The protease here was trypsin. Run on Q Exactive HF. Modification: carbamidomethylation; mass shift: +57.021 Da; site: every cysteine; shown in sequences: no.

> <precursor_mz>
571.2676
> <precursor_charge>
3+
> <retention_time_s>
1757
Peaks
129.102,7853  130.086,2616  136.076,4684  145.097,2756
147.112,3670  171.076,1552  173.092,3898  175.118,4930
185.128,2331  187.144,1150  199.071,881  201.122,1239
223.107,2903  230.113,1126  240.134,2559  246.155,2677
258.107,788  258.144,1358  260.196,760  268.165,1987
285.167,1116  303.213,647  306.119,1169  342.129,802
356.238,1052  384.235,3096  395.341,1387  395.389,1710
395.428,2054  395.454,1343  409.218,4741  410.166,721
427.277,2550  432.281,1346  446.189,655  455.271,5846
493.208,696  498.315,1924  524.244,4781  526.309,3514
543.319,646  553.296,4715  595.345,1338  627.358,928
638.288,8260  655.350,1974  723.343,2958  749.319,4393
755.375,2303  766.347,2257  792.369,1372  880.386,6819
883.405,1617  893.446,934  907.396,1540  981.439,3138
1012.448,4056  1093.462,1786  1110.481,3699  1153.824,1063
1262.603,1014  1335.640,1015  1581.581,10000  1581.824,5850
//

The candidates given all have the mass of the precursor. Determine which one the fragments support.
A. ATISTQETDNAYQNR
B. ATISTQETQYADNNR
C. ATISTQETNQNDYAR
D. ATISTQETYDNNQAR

Answer C: ATISTQETNQNDYAR.

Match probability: 99%
Matched peaks:
ion	m/z
imm. Y	136.076
a2	145.097
b2	173.092
y1	175.118
y2	246.155
b3-H2O	268.165
y3	409.218
int(STQE)	446.189
y4	524.244
y5	638.288
y6-NH3	749.319
y6	766.347
y7	880.386
y8	981.439
y9	1110.481
Probably co-isolated: RAGVAAESYDPEKDDTSNVEK/4 at m/z 571.02, with y1 147.112, b3 285.167, b4 384.235, b5 455.271, b6 526.309, b7 655.350, y7 792.369, y8 907.396